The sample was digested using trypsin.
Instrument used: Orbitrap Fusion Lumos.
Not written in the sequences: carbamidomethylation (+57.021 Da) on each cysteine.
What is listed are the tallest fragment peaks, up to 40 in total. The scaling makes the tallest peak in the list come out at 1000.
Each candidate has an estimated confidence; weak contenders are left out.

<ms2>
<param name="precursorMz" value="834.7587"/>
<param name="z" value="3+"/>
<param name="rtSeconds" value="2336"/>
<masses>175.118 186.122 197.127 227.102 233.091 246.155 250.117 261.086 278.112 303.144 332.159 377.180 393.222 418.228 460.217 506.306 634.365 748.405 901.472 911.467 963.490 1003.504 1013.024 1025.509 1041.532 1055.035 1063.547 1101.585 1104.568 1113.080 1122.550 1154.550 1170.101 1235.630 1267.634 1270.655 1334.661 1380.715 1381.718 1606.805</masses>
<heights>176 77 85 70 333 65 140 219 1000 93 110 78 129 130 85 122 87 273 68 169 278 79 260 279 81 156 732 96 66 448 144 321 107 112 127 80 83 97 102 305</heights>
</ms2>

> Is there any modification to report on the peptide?
Nope.

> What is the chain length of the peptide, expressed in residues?
It contains 20 residues.

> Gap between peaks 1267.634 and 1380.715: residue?
Spacing 113.081 -> leucine or isoleucine (L/I), residue mass 113.084.

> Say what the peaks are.
175.118 → y1+ +R
246.155 → y2+ +A
393.222 → y3+ +F
506.306 → y4+ +I
634.365 → y5+ +Q
748.405 → y6+ +N
911.467 → y7+ +Y
1025.509 → y8+ +N
1154.550 → y9+ +E
1267.634 → y10+ +I
1380.715 → y11+ +L
1606.805 → y13+ +PE
963.490 → y15++ +YR
1013.024 → y16++ +V
1063.547 → y17++ +T
1113.080 → y18++ +V
1170.101 → y19++ +N
278.112 → b2+ +YN
377.180 → b3+ +V
1122.550 → b9+
1235.630 → b10+ +L
1055.035 → y17-NH3++
1104.568 → y18-NH3++
261.086 → b2-NH3+
460.217 → b4-H2O+
250.117 → a2+
227.102 → int(PE)
1381.718 → y11+ isotope

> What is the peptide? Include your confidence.
YNVTVYRPELIENYNQIFAR
Assignment confidence: 0.99

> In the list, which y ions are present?
y1, y2, y3, y4, y5, y6, y7, y8, y9, y10, y11, y13, y15, y16, y17, y18 and y19.

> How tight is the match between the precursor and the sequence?
Theory gives m/z 834.7640; the error is then -6.4 ppm.